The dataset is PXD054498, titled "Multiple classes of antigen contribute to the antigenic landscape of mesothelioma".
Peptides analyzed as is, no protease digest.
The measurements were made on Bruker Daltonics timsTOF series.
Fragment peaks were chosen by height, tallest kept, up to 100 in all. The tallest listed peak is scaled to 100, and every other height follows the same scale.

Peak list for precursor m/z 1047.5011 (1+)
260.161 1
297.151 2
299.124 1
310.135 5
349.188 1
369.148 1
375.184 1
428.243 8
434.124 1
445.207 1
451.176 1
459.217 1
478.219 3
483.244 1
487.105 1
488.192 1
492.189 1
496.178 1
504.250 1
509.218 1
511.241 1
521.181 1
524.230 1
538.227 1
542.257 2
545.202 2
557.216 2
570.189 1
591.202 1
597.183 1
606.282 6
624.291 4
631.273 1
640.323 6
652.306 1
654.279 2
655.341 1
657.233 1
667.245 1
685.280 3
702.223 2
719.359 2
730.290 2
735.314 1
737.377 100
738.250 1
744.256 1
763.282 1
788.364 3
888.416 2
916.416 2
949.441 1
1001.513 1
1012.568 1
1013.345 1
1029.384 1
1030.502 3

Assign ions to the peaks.
260.161 -> y2 +QL | 428.243 -> y4 +PA | 640.323 -> y6 +PD | 737.377 -> y7 +P | 788.364 -> b7 | 916.416 -> b8 +Q | 719.359 -> y7-H2O | 888.416 -> a8 | 1030.502 -> p-NH3 | 297.151 -> int(PAQ) | 310.135 -> int(PPD) | 478.219 -> int(PPDPA) | 606.282 -> int(PPDPAQ)

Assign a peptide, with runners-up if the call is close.
1. FYPPDPAQL, probability 99%

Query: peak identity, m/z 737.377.
The peak at m/z 737.377 is y7: the last 7 residues (PPDPAQL), charge 1+.